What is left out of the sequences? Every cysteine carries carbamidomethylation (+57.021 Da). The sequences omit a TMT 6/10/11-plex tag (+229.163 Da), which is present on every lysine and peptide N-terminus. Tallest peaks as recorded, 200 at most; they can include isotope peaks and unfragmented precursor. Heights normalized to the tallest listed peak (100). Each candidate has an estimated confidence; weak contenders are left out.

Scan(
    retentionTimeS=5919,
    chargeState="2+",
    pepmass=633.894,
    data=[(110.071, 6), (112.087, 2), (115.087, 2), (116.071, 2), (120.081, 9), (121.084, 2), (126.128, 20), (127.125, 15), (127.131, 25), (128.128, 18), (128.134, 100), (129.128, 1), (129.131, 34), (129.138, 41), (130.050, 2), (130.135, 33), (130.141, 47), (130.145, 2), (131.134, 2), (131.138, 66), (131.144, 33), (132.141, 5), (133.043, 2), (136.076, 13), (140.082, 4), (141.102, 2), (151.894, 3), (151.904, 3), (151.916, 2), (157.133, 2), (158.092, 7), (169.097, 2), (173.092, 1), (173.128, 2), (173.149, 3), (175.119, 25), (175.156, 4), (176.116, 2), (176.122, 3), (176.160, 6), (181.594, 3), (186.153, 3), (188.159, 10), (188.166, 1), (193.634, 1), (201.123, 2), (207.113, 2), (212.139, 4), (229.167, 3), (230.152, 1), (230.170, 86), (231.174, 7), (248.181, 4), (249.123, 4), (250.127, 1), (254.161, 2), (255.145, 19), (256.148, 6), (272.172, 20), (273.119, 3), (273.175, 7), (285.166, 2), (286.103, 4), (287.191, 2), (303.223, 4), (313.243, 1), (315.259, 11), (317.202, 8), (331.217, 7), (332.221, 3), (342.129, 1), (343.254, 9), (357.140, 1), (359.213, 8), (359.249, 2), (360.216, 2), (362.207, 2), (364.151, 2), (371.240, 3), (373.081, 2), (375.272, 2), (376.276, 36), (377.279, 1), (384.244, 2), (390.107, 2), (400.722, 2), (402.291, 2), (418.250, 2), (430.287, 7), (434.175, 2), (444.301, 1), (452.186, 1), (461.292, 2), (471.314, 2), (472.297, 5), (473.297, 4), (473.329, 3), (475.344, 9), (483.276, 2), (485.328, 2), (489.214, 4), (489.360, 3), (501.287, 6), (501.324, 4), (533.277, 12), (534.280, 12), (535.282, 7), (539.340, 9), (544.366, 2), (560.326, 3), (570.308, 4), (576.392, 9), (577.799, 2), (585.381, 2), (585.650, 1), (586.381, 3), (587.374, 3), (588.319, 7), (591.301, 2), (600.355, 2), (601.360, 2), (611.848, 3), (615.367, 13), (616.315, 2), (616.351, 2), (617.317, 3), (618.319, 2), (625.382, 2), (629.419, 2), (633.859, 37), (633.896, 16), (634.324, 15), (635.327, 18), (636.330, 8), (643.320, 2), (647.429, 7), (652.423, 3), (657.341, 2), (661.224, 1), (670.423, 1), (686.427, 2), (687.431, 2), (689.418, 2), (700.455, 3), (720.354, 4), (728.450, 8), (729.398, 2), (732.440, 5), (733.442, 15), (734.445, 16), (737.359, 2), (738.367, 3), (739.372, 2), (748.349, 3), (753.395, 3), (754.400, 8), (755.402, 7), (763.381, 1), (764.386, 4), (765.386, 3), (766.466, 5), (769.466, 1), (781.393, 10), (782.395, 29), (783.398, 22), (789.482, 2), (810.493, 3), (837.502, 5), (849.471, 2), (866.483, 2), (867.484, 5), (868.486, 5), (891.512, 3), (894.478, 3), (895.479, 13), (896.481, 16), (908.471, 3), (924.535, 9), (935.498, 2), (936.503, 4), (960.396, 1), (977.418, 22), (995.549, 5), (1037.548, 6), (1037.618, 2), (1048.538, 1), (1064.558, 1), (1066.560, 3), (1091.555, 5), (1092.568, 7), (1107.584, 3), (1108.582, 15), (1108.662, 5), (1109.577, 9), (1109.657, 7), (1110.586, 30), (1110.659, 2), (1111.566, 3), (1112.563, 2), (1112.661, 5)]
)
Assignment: ISANLYK
Estimated probability: 0.65
Close rivals: LSANLYK (confidence 0.30)
Neutral mass: 1265.773 Da
Annotation for the leading candidate: 128.134 tag reporter, 230.170 tag ion, 131.138 tag reporter, 130.141 tag reporter, 129.138 tag reporter, 376.276 y(1), 129.131 tag reporter, 131.144 tag reporter, 130.135 tag reporter, 127.131 tag reporter, 126.128 tag reporter, 128.128 tag reporter, 633.896 parent++, 127.125 tag reporter, 615.367 b(4), 136.076 Y immonium, 315.259 a(1), 343.254 b(1), 539.340 y(2), 924.535 y(6), 728.450 b(5), 430.287 b(2), 231.174 tag ion 13C, 132.141 tag reporter 13C, 766.466 y(4), 837.502 y(5), 501.324 b(3), 652.423 y(3), 473.329 a(3), 587.374 a(4), 700.455 a(5), 891.512 b(6), 625.382 parent-NH3++, 131.134 tag reporter, 402.291 a(2), 130.145 tag reporter, 359.249 y(1)-NH3, 377.279 y(1) 13C, 129.128 tag reporter
Probable co-eluting peptide: TSDTFLVPR (2+, m/z 632.86): 175.119 y(1), 272.172 y(2), 371.240 y(3), 418.250 b(2), 533.277 b(3), 634.324 b(4), 732.440 y(6), 781.393 b(5), 894.478 b(6)

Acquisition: Organism of origin: Sus scrofa domesticus. Sample details: material: lung tissue; tmt mix: control and hydrogen sulfide inhalation lung samples; fraction: fraction 4. Enzymatic digestion was performed using trypsin. Instrument used: Orbitrap Fusion Lumos. Fragmentation used: HCD.